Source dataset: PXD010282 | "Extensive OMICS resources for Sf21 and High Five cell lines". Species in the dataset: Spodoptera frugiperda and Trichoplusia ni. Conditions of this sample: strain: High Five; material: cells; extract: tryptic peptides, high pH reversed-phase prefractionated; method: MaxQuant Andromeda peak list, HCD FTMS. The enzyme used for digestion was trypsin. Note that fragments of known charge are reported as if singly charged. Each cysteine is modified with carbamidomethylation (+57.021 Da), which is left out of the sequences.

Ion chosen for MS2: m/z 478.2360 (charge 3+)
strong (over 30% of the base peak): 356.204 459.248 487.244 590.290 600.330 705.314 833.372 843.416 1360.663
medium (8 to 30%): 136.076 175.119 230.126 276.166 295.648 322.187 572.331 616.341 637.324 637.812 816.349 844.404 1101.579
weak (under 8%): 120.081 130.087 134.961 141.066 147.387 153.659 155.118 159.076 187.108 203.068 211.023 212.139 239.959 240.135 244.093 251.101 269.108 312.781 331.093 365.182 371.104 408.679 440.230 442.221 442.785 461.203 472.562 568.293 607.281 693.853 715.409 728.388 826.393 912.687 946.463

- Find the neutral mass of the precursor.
  First m/z − 1.00728, then × 3: 1431.686 Da.

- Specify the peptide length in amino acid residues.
  It contains 11 residues.

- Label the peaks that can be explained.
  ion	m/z
y1	175.119
y2	322.187
y3	459.248
y3++	230.126
y4	590.290
y4++	295.648
y5	705.314
y6	833.372
y7	946.463
b3	356.204
b4	487.244
b5	600.330
b6	728.388
b7	843.416
y3-NH3	442.221
y6-NH3	816.349
y6-NH3++	408.679
b7-NH3	826.393
a5	572.331
p-NH3+++	472.562
int. QD	244.093
int. MH	269.108
immonium F	120.081

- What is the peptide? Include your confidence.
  {"RAQMLQDMHFR": 0.99}

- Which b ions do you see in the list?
  b3, b4, b5, b6 and b7.

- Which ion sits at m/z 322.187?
  m/z 322.187 is identified as y2, representing the last 2 residues (FR), charge 1+.

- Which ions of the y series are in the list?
  y1, y2, y3, y4, y5, y6 and y7.